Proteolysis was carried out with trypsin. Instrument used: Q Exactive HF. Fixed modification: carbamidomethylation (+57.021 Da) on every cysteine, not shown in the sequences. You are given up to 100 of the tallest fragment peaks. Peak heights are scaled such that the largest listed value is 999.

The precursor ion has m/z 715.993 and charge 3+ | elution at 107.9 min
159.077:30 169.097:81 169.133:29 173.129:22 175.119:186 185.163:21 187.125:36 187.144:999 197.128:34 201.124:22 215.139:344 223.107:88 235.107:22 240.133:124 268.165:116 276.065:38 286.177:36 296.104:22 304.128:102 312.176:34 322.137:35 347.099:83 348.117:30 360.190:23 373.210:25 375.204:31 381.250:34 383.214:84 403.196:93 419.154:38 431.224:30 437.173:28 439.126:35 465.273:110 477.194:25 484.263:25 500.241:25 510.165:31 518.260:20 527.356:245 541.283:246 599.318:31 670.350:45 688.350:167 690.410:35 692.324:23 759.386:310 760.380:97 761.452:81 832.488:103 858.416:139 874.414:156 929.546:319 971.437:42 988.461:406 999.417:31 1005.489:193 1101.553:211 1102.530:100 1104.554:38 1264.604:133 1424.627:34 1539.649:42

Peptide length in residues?
Peptide length = 19 residues.

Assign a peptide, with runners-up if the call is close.
TLASYADCYINDAFGTAHR
ID confidence: confident

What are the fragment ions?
{"int AS": 159.077, "y1": 175.119, "a2": 187.144, "b2-18": 197.128, "b2": 215.139, "int YA": 235.107, "b3-18": 268.165, "int DC": 276.065, "b3": 286.177, "int ASY-18": 304.128, "y2": 312.176, "int ASY": 322.137, "int ADC": 347.099, "b4": 373.210, "y3": 383.214, "int DCY": 439.126, "y4": 484.263, "int YADC": 510.165, "b5-18": 518.260, "y5": 541.283, "y6-18": 670.350, "y6": 688.350, "y7": 759.386, "y8": 874.414, "y9-17": 971.437, "y9": 988.461, "y10": 1101.553, "y11": 1264.604, "y12": 1424.627, "y13": 1539.649}

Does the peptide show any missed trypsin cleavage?
No missed cleavages.

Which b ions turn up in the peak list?
b2, b3 and b4.

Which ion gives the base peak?
Assignment for m/z 187.144: a2, i.e. the first 2 residues (TL), charge 1+, minus CO.

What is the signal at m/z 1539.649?
That peak, m/z 1539.649, is y13: the last 13 residues (DCYINDAFGTAHR), charge 1+.